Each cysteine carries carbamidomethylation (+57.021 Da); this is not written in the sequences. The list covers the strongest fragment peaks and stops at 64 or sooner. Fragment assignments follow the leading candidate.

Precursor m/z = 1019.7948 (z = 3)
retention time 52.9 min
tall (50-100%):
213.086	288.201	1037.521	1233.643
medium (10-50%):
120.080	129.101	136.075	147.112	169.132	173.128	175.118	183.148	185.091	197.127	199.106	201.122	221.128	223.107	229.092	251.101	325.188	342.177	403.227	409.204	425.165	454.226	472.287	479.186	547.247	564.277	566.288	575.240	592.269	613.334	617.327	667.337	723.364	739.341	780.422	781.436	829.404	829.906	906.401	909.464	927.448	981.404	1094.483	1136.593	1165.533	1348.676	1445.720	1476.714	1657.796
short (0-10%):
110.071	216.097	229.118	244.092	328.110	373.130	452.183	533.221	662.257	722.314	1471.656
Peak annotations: 120.080 = immonium F, 136.075 = immonium Y, 169.132 = internal-PV-CO, 175.118 = y1, 185.091 = internal-PD-CO, 197.127 = internal-PV, 201.122 = internal-DL-CO, 213.086 = internal-PD, 216.097 = internal-NE-CO, 223.107 = a2, 229.092 = internal-NN, 229.118 = internal-DL, 244.092 = internal-NE, 251.101 = b2, 288.201 = y2, 325.188 = internal-PVQ, 328.110 = internal-DPD, 342.177 = internal-NNI, 403.227 = y3, 409.204 = internal-PDPV, 425.165 = internal-PDPD, 454.226 = internal-PVQE, 479.186 = b4, 564.277 = a5, 566.288 = y4, 575.240 = b5-NH3, 592.269 = b5, 617.327 = y10^2+, 667.337 = y5, 722.314 = b6-NH3, 723.364 = y12^2+, 739.341 = b6, 780.422 = y6, 829.404 = y14^2+, 829.906 = y14^2+ isotope, 909.464 = y7, 1037.521 = y8, 1136.593 = y9, 1233.643 = y10, 1348.676 = y11, 1445.720 = y12, 1657.796 = y14
Assignment: SYNNIFTTSNEEPDPDPVQELTYDLR (confident)
Mods: none | Chemical formula: C133H197N33O50 | Calculated monoisotopic mass: 3056.3887 Da | Error: -8.5 ppm | Explained intensity: 79% | Backbone bonds with an ion: 17 of 25 | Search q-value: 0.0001 | Organism: Homo sapiens | Neutral mass: 3056.363 Da

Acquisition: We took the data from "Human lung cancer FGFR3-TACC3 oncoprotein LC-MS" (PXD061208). The sample was obtained from Homo sapiens. For digestion, trypsin was used. Precursors were fragmented using HCD; instrument: Orbitrap Exploris 480.